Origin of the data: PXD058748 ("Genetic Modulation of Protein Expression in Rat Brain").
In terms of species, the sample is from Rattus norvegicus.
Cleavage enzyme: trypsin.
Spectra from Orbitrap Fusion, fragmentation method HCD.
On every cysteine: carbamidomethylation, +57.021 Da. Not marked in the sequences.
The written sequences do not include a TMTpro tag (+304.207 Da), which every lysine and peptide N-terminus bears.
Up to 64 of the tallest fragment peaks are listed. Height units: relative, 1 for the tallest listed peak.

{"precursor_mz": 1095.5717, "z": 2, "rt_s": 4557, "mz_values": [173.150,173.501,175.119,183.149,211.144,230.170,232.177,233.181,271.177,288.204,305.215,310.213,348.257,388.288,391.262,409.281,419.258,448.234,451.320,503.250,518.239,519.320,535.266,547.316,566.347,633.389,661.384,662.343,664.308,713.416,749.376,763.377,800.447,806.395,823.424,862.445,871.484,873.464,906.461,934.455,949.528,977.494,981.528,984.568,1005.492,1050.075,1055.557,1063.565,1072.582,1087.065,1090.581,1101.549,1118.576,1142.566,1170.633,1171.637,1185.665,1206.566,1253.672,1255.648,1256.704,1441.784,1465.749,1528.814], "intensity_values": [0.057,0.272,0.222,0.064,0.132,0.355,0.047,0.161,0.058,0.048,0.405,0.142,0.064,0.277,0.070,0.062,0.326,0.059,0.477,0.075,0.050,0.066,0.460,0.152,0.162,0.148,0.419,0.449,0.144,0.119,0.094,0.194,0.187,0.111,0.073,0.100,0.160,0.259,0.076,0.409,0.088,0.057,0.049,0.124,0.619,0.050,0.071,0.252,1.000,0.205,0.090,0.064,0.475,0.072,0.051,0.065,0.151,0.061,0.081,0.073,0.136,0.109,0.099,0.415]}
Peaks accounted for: 175.119 y1; 183.149 internal IP-CO; 211.144 internal IP; 271.177 y2-NH3; 288.204 y2; 305.215 whole tag; 310.213 internal PLV; 391.262 a1; 409.281 internal PLVV; 419.258 b1; 448.234 y3; 518.239 y4-NH3; 519.320 a2; 535.266 y4; 547.316 b2; 662.343 b3; 664.308 y5; 749.376 b4; 763.377 y6; 806.395 b5; 862.445 y7; 906.461 a6; 934.455 b6; 977.494 a7; 1005.492 b7; 1055.557 y9-NH3; 1072.582 y9; 1087.065 prec-NH3++; 1090.581 a8; 1101.549 b8-NH3; 1118.576 b8; 1185.665 y10; 1256.704 y11; 1441.784 y13; 1528.814 y14
Candidate: NQDSGQAIPLVVESCIR - 90%
Chemical formula: C86[13C]7H157N25[15N]2O31S
Monoisotopic mass: 2189.1435 Da
Mass error: -6.7 ppm
Matched intensity: 62%
Bonds covered: 15 of 16
Protein's organism: Rattus norvegicus
Measured neutral mass: 2189.129 Da